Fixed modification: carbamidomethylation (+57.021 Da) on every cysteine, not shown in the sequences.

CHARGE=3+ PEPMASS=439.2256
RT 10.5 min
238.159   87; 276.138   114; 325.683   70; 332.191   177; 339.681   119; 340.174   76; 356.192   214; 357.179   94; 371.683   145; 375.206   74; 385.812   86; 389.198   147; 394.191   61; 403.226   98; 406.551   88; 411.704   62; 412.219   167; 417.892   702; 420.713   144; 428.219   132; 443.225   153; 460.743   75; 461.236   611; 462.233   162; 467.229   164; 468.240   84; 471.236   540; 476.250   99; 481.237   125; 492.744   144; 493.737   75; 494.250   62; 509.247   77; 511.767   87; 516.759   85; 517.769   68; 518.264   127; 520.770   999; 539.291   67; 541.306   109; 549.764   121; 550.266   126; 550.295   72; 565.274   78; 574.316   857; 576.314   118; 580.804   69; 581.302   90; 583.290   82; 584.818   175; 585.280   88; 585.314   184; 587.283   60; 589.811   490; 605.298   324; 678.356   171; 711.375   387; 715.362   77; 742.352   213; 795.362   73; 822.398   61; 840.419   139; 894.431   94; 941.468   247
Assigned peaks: 332.191 is y3 | 461.236 is y4 | 574.316 is y5 | 711.375 is y6 | 356.192 is y6^2 | 840.419 is y7 | 420.713 is y7^2 | 941.468 is y8 | 471.236 is y8^2 | 520.770 is y9^2 | 584.818 is y10^2 | 276.138 is b2 | 375.206 is b3 | 476.250 is b4 | 605.298 is b5 | 742.352 is b6 | 371.683 is b6^2 | 428.219 is b7^2 | 492.744 is b8^2 | 549.764 is b9^2 | 585.280 is b10^2 | 443.225 is y4-H2O | 822.398 is y7-H2O | 411.704 is y7-H2O^2 | 462.233 is y8-H2O^2 | 511.767 is y9-H2O^2 | 587.283 is b5-H2O | 678.356 is b6-CH4SO | 417.892 is precursor-CH4SO^3 | 481.237 is internal TEHI | 550.266 is b9^2 M+1 | 585.314 is y10^2 M+1
Interpretation: M[Oxidation]KVTEHIENAK, high
Modified residues: oxidation on M1; Chemical formula: C55H94N16O19S; Precursor error: -4.0 ppm; Intensity explained: 70%; Cleavages seen: 10 of 10; Stretches of unproven order: none

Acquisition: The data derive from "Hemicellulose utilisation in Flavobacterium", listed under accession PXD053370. Taxon: Flavobacterium sp. F52. Enzymatic digestion was performed using trypsin. For these measurements the instrument was Orbitrap Fusion.